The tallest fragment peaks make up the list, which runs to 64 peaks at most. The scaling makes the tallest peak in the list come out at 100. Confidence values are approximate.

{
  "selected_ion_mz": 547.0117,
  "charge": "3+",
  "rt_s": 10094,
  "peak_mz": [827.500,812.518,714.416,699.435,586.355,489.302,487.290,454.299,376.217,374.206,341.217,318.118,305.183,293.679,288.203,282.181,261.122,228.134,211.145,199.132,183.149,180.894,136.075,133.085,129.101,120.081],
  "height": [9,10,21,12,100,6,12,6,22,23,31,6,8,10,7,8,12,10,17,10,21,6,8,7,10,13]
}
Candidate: INLLPYILLPIASAK
Estimated confidence: firm, 99%
Next best: none found
PTMs: none; Cleavages seen: 10 of 14; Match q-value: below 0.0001; Organism: Saccharomyces cerevisiae; Precursor neutral mass: 1638.013 Da
Fragment assignments:
mz,ion
129.10,y1-H2O
136.08,imm(Y)
183.15,internal LP-CO
211.15,internal LP
228.13,b2
261.12,internal PY
282.18,internal PIA
293.68,y6²⁺
305.18,y3
341.22,b3
374.21,internal LPY
376.22,y4
454.30,b4
487.29,internal LLPY
489.30,y5
586.36,y6
699.44,y7
714.42,b6
812.52,y8
827.50,b7

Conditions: The material is from Saccharomyces cerevisiae. Experimental condition: material: whole cell lysate, affinity pulldown eluate; medium: YPD; time: mid-exponential phase. Enzyme used for proteolysis: trypsin. Spectra were acquired on Q Exactive.